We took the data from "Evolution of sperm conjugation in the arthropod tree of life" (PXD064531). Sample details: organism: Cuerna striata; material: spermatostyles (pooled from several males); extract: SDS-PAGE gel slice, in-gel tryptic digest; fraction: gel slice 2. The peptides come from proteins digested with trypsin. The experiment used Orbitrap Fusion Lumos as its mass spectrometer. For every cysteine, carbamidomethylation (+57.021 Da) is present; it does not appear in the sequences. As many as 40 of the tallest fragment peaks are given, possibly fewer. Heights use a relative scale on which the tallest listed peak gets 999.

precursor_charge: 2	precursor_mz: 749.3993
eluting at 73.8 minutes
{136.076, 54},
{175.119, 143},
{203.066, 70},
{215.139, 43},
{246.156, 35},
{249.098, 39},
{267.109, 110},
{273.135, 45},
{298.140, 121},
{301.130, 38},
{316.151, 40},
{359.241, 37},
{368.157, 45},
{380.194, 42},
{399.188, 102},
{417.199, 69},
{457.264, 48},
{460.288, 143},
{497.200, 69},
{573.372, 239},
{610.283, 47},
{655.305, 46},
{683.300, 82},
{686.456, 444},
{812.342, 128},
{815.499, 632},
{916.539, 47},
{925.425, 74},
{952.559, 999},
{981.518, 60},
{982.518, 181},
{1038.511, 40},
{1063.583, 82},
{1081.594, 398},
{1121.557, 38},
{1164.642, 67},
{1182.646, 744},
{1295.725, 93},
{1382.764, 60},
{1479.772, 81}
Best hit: DSITEHEIITLAR - almost certain, 99%
PTMs: none | Error: +0.4 ppm | Share of listed intensity explained: 91% | Precursor neutral mass: 1496.784 Da
What each peak is:
{136.076, 54} n/a,
{175.119, 143} y1,
{203.066, 70} b2,
{215.139, 43} internal IT,
{246.156, 35} y2,
{249.098, 39} internal EH-H2O,
{267.109, 110} internal EH,
{273.135, 45} n/a,
{298.140, 121} b3-H2O,
{301.130, 38} n/a,
{316.151, 40} b3,
{359.241, 37} y3,
{368.157, 45} internal TEH,
{380.194, 42} internal HEI,
{399.188, 102} b4-H2O,
{417.199, 69} b4,
{457.264, 48} internal EIIT,
{460.288, 143} y4,
{497.200, 69} internal TEHE,
{573.372, 239} y5,
{610.283, 47} n/a,
{655.305, 46} a6,
{683.300, 82} b6,
{686.456, 444} y6,
{812.342, 128} b7,
{815.499, 632} y7,
{916.539, 47} n/a,
{925.425, 74} b8,
{952.559, 999} y8,
{981.518, 60} n/a,
{982.518, 181} n/a,
{1038.511, 40} b9,
{1063.583, 82} y9-H2O,
{1081.594, 398} y9,
{1121.557, 38} b10-H2O,
{1164.642, 67} y10-H2O,
{1182.646, 744} y10,
{1295.725, 93} y11,
{1382.764, 60} y12,
{1479.772, 81} n/a